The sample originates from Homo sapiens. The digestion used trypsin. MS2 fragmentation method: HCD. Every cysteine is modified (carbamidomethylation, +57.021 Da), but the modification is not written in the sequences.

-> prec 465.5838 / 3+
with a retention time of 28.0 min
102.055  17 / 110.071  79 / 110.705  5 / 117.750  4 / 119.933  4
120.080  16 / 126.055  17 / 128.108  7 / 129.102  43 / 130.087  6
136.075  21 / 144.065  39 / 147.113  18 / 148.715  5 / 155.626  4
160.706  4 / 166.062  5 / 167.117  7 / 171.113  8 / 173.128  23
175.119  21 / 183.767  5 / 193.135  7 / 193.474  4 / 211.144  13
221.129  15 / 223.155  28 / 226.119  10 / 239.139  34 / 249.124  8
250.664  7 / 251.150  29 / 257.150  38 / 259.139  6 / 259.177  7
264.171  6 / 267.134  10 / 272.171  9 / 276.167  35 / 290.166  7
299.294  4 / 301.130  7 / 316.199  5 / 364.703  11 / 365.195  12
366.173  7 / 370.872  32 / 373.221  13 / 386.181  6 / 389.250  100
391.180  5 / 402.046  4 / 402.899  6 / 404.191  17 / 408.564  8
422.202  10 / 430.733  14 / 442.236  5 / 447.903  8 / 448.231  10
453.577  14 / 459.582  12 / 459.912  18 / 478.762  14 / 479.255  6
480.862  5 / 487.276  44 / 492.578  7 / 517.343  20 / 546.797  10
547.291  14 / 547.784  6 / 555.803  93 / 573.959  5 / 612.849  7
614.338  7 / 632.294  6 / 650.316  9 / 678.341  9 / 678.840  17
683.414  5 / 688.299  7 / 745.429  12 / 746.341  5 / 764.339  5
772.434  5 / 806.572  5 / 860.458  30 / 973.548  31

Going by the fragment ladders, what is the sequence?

The precursor, m/z 465.5838 with charge state 3+, has neutral mass 1393.730 Da.

Reading the y ions from the C-terminus, with water plus a proton (19.018) as the start:
y1 175.119: +156.101 = R
y2 276.167: +101.048 = T
y3 389.250: +113.083 = L/I
y4 517.343: +128.093 = K
y6 745.429: +228.086 = possibly M + P, or N + N
y7 860.458: +115.029 = D
y8 973.548: +113.090 = L/I
Difference between MH+ and the last y ion: 421.19 = an unread stretch

b series, reading in from the N-terminus, initial value a proton (1.007):
b(n) 422.202: +421.195 = an unread stretch
b(n) 650.316: +228.114 = possibly D + L/I, or E + V

These singly charged ions give only part of the sequence: [gap 421.195]LD[gap 228.086]KLTR. Mass does not tell L from I, so L stands for either.

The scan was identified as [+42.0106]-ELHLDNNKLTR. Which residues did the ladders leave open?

The gap of 421.195 is [+42.0106]-ELH, calculated 421.196.
The gap of 228.086 is NN, calculated 228.086.
Total: 1393.731 Da calculated, 1393.730 Da from the precursor.

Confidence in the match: 99%
Peak assignments: immonium E at 102.055 | immonium H at 110.071 | a1 at 144.065 | y1 at 175.119 | LH-28 internal at 223.155 | y4-17^2+ at 250.664 | LH internal at 251.150 | a2 at 257.150 | y2-17 at 259.139 | y4^2+ at 259.177 | b2-18 at 267.134 | y2 at 276.167 | y5^2+ at 316.199 | y6-17^2+ at 364.703 | y9^3+ at 370.872 | y6^2+ at 373.221 | y3 at 389.250 | b3-18 at 404.191 | y10^3+ at 408.564 | b3 at 422.202 | y7^2+ at 430.733 | parent-18^3+ at 459.582 | parent-17^3+ at 459.912 | y8-17^2+ at 478.762 | y8^2+ at 487.276 | y4 at 517.343 | y9-18^2+ at 546.797 | y9-17^2+ at 547.291 | y9^2+ at 555.803 | b5 at 650.316 | y6 at 745.429 | b6-18 at 746.341 | y7 at 860.458 | y8 at 973.548